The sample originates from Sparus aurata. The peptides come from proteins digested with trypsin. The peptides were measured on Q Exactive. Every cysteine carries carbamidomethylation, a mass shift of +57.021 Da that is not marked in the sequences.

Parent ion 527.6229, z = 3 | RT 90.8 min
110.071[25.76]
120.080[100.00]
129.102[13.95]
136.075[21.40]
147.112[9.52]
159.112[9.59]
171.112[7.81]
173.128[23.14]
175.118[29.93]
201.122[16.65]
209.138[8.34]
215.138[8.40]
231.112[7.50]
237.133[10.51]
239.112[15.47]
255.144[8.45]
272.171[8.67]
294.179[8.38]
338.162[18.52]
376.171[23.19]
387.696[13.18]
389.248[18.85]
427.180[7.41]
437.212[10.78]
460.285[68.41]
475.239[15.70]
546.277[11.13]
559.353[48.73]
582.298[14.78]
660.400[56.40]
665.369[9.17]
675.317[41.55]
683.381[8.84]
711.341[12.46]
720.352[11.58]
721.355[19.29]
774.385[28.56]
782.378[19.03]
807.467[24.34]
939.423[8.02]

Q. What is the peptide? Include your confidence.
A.
1. THHVAEVFTVATLR (prob. 0.99)

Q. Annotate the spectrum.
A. {"110.071": "immonium H", "120.080": "immonium F", "171.112": "VA internal", "173.128": "TV-28 internal", "175.118": "y1", "201.122": "TV internal", "209.138": "HV-28 internal", "215.138": "TL internal", "237.133": "HV internal", "239.112": "b2", "338.162": "b6^2+", "376.171": "b3", "387.696": "b7^2+", "389.248": "y3", "437.212": "HVAE internal", "460.285": "y4", "475.239": "b4", "546.277": "b5", "559.353": "y5", "660.400": "y6", "675.317": "b6", "774.385": "b7", "807.467": "y7"}